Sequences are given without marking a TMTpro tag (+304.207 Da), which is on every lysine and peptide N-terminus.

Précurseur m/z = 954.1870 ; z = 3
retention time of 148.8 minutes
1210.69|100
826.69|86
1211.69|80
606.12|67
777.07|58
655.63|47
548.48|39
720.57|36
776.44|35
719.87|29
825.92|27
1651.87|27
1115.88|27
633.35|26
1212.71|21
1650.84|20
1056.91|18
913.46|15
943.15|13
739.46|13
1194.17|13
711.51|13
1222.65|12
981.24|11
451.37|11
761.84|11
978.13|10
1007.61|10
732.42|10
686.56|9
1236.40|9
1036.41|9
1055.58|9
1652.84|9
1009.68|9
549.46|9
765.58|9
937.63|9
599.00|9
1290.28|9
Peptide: ELFQEMNIELVPPYMIASK (90%)
Mods: only the fixed ones; Chemical formula: C119[13C]14H212N24[15N]4O36S2; Error: -0.7 ppm; Intensity explained: 43%; Bonds covered: 5 of 18; Protein match: Actin-like protein 6A (ACTL6A, O96019); Protein positions: 208-226; Organism: Homo sapiens; Residues the ladder does not order: E1-N7, I8-E9, P12-S18
Annotation:
1210.69|100 = y8
826.69|86 = ?
1211.69|80 = y8 isotope
606.12|67 = y8++
777.07|58 = ?
655.63|47 = y9++
548.48|39 = ?
720.57|36 = ?
776.44|35 = y11++ or b10++
719.87|29 = b9++
825.92|27 = b11++
1651.87|27 = ?
1115.88|27 = ?
633.35|26 = ?
1212.71|21 = ?
1650.84|20 = b11
1056.91|18 = ?
913.46|15 = ?
943.15|13 = ?
739.46|13 = ?
1194.17|13 = ?
711.51|13 = ?
1222.65|12 = ?
981.24|11 = ?
451.37|11 = y1
761.84|11 = ?
978.13|10 = ?
1007.61|10 = ?
732.42|10 = ?
686.56|9 = ?
1236.40|9 = ?
1036.41|9 = ?
1055.58|9 = ?
1652.84|9 = ?
1009.68|9 = ?
549.46|9 = ?
765.58|9 = ?
937.63|9 = ?
599.00|9 = b7++
1290.28|9 = ?

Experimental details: Organism: Homo sapiens. The sample: strain: HEK293T; material: cultured cells; extract: AHA-labelled newly synthesized proteins, streptavidin enrichment. Proteins were proteolysed with trypsin. Acquired on Orbitrap Fusion Lumos with CID. Low-resolution MS/MS; allow 0.5 m/z on fragment masses.